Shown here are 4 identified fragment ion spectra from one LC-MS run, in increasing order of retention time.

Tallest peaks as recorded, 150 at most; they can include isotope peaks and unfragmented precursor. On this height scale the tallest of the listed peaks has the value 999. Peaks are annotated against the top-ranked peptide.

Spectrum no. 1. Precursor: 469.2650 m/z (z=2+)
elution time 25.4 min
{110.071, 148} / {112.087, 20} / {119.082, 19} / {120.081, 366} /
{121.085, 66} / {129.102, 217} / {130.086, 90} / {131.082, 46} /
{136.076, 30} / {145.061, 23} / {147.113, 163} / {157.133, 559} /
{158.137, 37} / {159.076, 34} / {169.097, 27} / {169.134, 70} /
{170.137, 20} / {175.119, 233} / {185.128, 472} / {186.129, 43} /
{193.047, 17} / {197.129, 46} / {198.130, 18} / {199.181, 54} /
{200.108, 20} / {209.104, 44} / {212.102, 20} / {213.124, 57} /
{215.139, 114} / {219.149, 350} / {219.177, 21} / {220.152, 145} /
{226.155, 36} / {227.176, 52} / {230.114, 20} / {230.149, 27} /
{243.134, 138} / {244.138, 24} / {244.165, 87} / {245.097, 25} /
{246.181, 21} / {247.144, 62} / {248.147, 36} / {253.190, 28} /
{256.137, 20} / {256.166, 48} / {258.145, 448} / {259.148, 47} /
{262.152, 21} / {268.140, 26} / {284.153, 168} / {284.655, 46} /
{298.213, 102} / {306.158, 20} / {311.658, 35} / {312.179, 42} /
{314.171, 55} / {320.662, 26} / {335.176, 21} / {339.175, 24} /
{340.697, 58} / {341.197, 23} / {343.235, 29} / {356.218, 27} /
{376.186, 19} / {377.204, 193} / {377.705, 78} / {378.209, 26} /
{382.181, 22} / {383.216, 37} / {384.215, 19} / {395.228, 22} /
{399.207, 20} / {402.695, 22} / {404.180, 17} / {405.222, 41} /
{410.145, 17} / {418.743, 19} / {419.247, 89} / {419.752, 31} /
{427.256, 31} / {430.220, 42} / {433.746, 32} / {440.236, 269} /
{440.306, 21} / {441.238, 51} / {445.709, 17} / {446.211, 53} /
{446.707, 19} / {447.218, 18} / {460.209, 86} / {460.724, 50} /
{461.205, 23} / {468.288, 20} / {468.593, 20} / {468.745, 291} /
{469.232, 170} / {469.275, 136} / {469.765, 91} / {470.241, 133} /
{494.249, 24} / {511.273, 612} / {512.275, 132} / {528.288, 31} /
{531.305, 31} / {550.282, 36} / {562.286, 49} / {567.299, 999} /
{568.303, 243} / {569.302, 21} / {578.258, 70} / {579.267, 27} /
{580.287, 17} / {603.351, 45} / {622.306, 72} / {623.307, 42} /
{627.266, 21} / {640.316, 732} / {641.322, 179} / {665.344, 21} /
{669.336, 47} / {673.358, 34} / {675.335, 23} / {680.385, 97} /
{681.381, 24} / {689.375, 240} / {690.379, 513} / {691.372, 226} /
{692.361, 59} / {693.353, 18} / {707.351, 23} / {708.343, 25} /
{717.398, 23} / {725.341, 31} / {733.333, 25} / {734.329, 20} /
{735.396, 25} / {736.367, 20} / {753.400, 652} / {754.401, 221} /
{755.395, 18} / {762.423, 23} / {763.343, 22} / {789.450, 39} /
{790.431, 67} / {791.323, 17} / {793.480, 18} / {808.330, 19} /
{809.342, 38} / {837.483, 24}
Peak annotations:
y5	567.299
b3	258.145
y5 M+1	568.303
y1	175.119
y5^2	284.153
immonium H	110.071
y6	680.385
y6^2	340.697
b3 M+1	259.148
y5^2 M+1	284.655
y5-17	550.282
a3	230.149
b2	145.061
y6^2 M+1	341.197
y3-17	382.181
y5 M+2	569.302
y2	262.152
y3	399.207
internal PAH	306.158
immonium R-17	112.087
y7	793.480
ID: SGLLPAHSR (prob. 95%)
PTMs: none
Matched intensity: 20%
Source protein: Testis expressed 2 (Tex2, G3V9L1)
Protein positions: 722-730
Observed mass: 936.515 Da

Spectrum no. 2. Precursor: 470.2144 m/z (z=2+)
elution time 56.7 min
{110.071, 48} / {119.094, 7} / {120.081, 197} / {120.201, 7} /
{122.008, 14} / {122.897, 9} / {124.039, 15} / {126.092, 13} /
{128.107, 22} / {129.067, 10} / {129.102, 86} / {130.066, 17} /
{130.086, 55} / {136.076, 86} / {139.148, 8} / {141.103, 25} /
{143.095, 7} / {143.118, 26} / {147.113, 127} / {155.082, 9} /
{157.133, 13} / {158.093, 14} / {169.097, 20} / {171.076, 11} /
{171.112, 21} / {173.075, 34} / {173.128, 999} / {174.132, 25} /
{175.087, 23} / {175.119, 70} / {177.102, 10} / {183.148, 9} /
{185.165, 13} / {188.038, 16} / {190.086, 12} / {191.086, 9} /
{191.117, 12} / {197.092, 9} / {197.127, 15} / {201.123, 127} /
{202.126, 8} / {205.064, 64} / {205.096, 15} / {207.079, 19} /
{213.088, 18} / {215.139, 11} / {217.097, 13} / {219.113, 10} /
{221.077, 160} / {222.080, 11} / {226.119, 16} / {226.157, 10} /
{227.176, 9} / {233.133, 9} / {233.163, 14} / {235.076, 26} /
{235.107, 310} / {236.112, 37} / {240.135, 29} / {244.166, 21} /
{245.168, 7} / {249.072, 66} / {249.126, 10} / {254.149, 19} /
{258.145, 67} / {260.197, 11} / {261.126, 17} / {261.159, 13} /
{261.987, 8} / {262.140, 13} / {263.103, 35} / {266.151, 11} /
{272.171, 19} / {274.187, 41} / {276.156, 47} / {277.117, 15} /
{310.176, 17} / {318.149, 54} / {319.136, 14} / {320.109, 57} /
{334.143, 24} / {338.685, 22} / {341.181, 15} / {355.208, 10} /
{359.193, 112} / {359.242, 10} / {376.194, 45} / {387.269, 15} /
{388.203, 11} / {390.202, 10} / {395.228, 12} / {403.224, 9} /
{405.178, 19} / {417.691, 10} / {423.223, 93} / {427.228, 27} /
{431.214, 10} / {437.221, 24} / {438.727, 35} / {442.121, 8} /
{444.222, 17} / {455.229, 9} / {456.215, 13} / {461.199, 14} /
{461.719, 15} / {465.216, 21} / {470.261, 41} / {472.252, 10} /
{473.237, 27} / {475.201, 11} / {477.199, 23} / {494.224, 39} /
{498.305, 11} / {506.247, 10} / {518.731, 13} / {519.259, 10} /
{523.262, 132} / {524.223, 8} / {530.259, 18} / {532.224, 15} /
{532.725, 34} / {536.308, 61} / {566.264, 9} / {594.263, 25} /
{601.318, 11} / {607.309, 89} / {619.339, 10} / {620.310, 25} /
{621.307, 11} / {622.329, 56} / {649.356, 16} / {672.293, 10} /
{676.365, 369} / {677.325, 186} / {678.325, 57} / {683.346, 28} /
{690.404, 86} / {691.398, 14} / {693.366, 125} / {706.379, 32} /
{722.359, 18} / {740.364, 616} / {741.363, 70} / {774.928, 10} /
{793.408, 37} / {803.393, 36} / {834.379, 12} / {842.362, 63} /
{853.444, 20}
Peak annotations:
a2	235.107
immonium F	120.081
y6	677.325
y1	147.113
y3	359.193
y1-18	129.102
y6 M+1	678.325
y1-17	130.086
a2 M+1	236.112
b2	263.103
y4	473.237
y5	620.310
y3-18	341.181
y2	262.140
y4-18	455.229
ID: DFGFNPDK (prob. 99%)
PTMs: none
Matched intensity: 19%
Source protein: Ring finger protein 213 (Rnf213, A0A8I6AKP6)
Protein positions: 368-375
Observed mass: 938.414 Da

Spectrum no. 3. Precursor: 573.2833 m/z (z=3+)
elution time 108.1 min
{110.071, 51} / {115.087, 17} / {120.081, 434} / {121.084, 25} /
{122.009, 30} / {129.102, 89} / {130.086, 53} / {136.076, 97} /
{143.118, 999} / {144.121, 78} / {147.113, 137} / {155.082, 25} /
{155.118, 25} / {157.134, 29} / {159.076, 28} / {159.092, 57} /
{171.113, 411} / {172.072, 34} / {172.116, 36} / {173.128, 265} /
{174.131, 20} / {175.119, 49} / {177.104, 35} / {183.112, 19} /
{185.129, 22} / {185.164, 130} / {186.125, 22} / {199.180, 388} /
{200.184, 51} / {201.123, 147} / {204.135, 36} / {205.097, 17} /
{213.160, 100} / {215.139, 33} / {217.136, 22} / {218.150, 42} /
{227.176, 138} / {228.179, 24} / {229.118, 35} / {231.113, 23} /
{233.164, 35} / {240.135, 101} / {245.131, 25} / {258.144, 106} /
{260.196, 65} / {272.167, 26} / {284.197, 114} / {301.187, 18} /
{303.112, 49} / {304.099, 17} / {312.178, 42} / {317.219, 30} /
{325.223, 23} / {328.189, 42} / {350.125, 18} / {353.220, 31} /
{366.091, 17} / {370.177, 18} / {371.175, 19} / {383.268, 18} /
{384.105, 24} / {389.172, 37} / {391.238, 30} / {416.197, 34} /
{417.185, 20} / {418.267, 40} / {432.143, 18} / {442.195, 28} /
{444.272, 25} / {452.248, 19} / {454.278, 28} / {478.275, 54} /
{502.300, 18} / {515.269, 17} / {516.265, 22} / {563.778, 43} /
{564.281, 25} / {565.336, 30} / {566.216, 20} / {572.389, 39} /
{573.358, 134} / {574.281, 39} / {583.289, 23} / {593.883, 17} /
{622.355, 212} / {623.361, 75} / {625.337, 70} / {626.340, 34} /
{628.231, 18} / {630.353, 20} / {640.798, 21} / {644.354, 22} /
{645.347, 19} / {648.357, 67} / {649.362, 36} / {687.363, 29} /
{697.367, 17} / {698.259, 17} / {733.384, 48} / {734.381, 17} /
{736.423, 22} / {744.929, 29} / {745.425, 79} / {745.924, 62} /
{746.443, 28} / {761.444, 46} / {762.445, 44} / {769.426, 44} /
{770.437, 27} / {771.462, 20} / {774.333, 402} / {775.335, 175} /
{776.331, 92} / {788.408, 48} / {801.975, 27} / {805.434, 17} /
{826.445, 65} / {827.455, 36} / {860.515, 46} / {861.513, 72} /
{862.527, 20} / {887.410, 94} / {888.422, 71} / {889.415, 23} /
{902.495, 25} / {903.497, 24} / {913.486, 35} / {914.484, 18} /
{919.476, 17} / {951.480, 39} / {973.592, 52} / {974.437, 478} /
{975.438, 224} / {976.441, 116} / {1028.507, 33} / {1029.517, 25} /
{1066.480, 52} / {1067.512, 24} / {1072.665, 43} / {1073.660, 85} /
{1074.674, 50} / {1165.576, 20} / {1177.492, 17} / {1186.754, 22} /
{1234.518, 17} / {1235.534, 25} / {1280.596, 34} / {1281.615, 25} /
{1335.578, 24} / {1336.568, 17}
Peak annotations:
a2	143.118
immonium F	120.081
b2	171.113
y6	622.355
y2-17	201.123
y1	147.113
b3	284.197
internal VTG	258.144
internal VTG-18	240.135
y1-18	129.102
a2 M+1	144.121
y6 M+1	623.361
y8	826.445
y1-17	130.086
y7	769.426
y2	218.150
y4	418.267
b2 M+1	172.116
y8 M+1	827.455
y9	913.486
y10	1028.507
y5	565.336
y10 M+1	1029.517
immonium F M+1	121.084
y13	1335.578
b4	383.268
y9 M+1	914.484
y11	1177.492
y12	1234.518
ID: AVLVTGC(+45.99)DSGFGFSLAK (prob. 99%)
PTMs: methylthio (MMTS) blocking on C7
Matched intensity: 36%
Source protein: D-beta-hydroxybutyrate dehydrogenase, mitochondrial (Bdh1, P29147)
Protein positions: 57-73
Observed mass: 1716.828 Da

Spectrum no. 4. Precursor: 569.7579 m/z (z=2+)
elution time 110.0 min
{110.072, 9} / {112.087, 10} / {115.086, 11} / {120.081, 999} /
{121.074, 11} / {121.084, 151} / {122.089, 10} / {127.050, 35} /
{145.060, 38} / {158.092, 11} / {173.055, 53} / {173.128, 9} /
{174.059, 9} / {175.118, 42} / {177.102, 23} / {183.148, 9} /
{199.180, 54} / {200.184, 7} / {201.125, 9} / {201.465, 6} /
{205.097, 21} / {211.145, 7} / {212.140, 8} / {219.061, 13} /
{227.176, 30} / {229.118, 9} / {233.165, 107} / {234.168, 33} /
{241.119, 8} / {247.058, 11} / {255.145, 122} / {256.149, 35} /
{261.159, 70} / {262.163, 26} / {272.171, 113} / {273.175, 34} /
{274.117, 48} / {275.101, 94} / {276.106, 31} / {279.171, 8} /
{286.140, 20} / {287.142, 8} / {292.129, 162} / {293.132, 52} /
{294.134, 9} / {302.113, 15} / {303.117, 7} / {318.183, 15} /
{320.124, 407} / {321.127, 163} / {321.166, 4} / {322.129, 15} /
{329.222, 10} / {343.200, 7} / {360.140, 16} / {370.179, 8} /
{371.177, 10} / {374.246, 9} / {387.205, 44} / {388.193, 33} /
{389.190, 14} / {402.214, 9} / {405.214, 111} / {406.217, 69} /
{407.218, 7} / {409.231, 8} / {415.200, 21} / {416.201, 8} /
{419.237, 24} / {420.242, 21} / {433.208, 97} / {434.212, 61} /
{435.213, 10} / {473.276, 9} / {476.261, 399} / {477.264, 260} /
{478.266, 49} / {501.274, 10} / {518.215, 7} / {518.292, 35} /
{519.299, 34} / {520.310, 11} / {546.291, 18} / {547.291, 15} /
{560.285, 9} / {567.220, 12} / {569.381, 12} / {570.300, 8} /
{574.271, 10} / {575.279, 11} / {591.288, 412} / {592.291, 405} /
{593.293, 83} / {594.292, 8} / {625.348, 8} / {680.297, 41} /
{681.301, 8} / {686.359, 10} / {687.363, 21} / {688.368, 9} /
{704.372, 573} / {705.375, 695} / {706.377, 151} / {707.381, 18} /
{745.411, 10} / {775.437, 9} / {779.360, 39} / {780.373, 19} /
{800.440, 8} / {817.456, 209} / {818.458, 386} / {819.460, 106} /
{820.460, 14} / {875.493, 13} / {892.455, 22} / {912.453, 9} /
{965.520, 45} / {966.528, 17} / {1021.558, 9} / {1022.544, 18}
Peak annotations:
y1	175.118
y5	680.297
y6	779.360
y7	892.455
b3	360.140
a2	219.061
y4	567.220
b2	247.058
y1-17	158.092
immonium R-17	112.087
y5 M+1	681.301
ID: C(+45.99)PIVLC(+45.99)GWR (prob. 90%)
PTMs: methylthio (MMTS) blocking on C1 and methylthio (MMTS) blocking on C6
Matched intensity: 3%
Source protein: tRNA (cytosine(34)-C(5))-methyltransferase (Nsun2, D4A3S8)
Protein positions: 697-705
Observed mass: 1137.501 Da

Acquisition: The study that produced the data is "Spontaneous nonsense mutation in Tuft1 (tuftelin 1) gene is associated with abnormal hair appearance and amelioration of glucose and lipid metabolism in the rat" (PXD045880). Species of origin: Rattus norvegicus. Sample conditions: strain: BXH6 recombinant inbred; material: liver; genotype: Tuft1 nonsense mutant. Peptides were produced with trypsin as the protease. Instrument: Orbitrap Exploris 480, HCD.